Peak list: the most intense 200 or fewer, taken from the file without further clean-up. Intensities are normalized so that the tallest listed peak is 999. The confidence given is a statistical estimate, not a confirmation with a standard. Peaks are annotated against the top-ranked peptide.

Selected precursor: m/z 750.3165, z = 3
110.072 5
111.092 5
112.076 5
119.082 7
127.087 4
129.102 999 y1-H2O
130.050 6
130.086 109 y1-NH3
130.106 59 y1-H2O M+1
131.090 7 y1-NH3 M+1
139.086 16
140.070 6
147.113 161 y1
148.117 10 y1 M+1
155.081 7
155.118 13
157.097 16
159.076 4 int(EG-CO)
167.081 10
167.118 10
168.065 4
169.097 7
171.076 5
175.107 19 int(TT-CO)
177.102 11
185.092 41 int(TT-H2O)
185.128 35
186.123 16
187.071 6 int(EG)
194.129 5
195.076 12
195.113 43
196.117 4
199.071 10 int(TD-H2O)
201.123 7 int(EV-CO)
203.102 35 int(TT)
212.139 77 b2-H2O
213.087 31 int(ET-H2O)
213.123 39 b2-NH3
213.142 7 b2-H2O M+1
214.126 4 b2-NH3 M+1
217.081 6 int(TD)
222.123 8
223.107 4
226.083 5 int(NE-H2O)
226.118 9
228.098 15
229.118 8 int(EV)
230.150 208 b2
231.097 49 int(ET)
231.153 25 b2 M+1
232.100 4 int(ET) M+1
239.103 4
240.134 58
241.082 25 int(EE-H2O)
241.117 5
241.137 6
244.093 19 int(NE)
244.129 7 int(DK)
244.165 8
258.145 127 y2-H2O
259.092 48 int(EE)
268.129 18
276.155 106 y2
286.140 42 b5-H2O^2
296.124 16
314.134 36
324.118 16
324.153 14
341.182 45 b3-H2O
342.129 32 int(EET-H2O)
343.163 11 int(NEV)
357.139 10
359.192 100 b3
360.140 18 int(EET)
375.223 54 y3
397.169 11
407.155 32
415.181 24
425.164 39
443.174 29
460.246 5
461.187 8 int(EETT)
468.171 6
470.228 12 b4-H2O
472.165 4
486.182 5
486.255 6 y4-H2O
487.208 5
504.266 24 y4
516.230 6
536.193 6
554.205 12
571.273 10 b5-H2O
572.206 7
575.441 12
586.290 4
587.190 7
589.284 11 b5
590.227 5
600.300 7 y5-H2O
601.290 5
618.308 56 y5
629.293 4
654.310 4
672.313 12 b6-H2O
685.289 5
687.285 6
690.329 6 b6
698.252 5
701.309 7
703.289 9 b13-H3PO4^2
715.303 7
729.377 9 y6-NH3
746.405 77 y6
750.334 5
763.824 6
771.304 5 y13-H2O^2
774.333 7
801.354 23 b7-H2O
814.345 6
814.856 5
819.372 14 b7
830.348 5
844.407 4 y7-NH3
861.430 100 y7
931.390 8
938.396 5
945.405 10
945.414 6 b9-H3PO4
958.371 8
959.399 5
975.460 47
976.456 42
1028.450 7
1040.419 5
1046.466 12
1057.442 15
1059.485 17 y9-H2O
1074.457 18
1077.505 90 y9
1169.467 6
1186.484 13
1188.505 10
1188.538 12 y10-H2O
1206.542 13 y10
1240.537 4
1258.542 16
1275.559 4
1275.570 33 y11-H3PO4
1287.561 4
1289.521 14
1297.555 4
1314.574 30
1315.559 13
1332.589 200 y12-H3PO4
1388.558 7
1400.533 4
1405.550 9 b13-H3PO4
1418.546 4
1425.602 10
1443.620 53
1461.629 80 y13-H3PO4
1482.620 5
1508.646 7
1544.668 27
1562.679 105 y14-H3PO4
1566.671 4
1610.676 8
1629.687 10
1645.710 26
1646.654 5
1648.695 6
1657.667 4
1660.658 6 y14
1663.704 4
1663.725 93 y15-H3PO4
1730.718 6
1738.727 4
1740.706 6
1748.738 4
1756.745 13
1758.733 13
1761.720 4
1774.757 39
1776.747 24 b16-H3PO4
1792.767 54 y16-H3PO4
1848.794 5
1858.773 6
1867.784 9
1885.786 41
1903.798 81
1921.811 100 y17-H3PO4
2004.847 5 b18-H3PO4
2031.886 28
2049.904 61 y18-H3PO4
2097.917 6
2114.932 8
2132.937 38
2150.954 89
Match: TKEETTEGS(+79.97)ETDDKNEVEK
Confidence in the match: 95%
Alternatives: n/a
Chemical formula: C86H142N23O45P
Calculated mass: 2247.9268 Da
Explained intensity: 70%
Backbone bonds with an ion: 14 of 18
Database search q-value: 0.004
Protein: rRNA biogenesis protein RRP5 (LOC118275397, A0A9R0EQE5)
Residues: 691-709
Protein's organism: Spodoptera frugiperda
Residues the ladder does not order: T1-K2, E4-T5, G8-S9, T11-D12

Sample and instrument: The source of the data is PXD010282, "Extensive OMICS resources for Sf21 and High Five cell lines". Organisms in this study: Spodoptera frugiperda and Trichoplusia ni. Recorded for this sample: strain: Sf21; material: cells; extract: tryptic peptides, high pH reversed-phase prefractionated; method: MaxQuant Andromeda peak list, HCD FTMS. Protease used: trypsin. Fragments with a clear isotope pattern were recalculated as singly charged ions.